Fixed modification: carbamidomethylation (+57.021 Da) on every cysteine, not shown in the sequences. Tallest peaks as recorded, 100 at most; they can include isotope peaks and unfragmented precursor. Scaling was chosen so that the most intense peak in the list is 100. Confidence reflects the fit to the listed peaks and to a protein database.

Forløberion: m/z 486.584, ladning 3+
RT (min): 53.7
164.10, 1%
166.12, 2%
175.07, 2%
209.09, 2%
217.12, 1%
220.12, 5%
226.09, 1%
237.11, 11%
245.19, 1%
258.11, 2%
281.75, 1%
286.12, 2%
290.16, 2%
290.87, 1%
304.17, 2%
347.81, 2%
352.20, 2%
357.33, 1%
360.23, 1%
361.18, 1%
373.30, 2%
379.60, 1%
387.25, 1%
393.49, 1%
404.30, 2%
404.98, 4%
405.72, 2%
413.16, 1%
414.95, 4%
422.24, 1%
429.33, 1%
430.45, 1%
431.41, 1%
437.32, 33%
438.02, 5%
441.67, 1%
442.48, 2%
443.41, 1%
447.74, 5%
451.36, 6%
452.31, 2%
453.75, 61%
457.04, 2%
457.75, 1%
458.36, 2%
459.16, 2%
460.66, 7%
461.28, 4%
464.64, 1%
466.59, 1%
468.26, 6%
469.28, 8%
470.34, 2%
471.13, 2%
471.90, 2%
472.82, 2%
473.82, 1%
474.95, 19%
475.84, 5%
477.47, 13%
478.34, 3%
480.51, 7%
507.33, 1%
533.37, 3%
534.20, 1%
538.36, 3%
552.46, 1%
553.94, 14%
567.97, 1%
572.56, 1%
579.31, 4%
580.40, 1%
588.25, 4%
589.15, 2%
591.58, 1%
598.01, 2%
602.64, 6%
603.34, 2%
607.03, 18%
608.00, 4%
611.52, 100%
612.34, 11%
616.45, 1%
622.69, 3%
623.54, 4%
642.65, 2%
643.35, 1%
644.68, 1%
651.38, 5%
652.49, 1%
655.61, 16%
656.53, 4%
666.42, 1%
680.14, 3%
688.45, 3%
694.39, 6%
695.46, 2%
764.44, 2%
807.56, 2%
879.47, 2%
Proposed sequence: VHN[Deamidated]GEIIDKFER
ID confidence: 99%
Chemical formula: C64H100N18O21; Calculated monoisotopic mass: 1456.7310 Da; Intensity explained: 44%; Bonds covered: 9 of 11; Protein: DNA polymerase III PolC-type (polC, A6QGG4); Residues: 447-458; Protein's organism: Staphylococcus aureus
Assigned peaks:
mz,ion
611.52,y10^2+
453.75,y11^3+
553.94,y9^2+
237.11,b2
451.36,y3
694.39,y5
651.38,b6
579.31,y4
538.36,b5
452.31,y3 M+1
807.56,y6
879.47,b8
352.20,b3
175.07,y1
764.44,b7
695.46,y5 M+1
652.49,b6 M+1
580.40,y4 M+1

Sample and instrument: The sample is from Staphylococcus aureus subsp. aureus str. Newman. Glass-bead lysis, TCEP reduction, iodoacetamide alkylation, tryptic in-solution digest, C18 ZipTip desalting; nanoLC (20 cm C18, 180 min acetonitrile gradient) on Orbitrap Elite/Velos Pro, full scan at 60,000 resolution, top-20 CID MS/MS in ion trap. Experimental condition: strain: Newman; material: cells; medium: chemically defined medium without methionine; treatment: methionine addition after methionine deprivation; dose: 10 mM methionine; time: 240 min after methionine addition; method: Orbitrap Elite, label-free. Protease for the digest: trypsin. Note that fragmentation was by CID. MS2 resolution: low (0.5 m/z tolerance).